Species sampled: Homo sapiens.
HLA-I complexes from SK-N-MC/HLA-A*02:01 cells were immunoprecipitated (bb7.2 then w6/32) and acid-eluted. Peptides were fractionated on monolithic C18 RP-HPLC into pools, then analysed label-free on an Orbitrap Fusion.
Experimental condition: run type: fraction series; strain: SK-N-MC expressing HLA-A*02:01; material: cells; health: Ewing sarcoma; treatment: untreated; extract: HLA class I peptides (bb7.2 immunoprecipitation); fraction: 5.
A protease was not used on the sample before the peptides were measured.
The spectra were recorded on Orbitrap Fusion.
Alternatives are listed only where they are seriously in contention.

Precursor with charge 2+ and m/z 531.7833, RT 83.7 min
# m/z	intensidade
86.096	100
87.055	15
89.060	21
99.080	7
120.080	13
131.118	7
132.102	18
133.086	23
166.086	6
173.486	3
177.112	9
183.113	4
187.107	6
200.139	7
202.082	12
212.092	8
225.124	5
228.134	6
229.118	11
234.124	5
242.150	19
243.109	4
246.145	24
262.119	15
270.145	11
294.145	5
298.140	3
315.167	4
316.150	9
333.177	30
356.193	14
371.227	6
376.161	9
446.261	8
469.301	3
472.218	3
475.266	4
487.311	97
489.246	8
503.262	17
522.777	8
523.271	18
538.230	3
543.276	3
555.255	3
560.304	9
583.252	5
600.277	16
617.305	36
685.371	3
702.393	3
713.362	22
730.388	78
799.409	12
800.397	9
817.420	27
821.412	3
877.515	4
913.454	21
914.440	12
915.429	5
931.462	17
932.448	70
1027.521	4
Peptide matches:
#1 LQNFNISNL 0.99
Modifications: none; Molecular formula: C47H75N13O15; Mass error: +1.4 ppm; Explained intensity: 74%; Bonds covered: 7 of 8
Explained peaks:
y1	132.102
y2	246.145
y3	333.177
y4	446.261
y5	560.304
y7	821.412
b2	242.150
b3	356.193
b4	503.262
b5	617.305
b6	730.388
b7	817.420
b8	931.462
y2-H2O	228.134
y2-NH3	229.118
y3-H2O	315.167
y3-NH3	316.150
y5-NH3	543.276
y8-NH3	932.448
b2-NH3	225.124
b5-NH3	600.277
b6-NH3	713.362
b7-H2O	799.409
b7-NH3	800.397
b8-H2O	913.454
b8-NH3	914.440
a4	475.266
a6	702.393
parent-H2O^2+	522.777
parent-NH3^2+	523.271
int(SN)	202.082
int(NF-CO)	234.124
int(QN)	243.109
int(NF)	262.119
int(NFN)	376.161
int(NFNI)	489.246
immonium L/I	86.096
immonium N	87.055
immonium F	120.080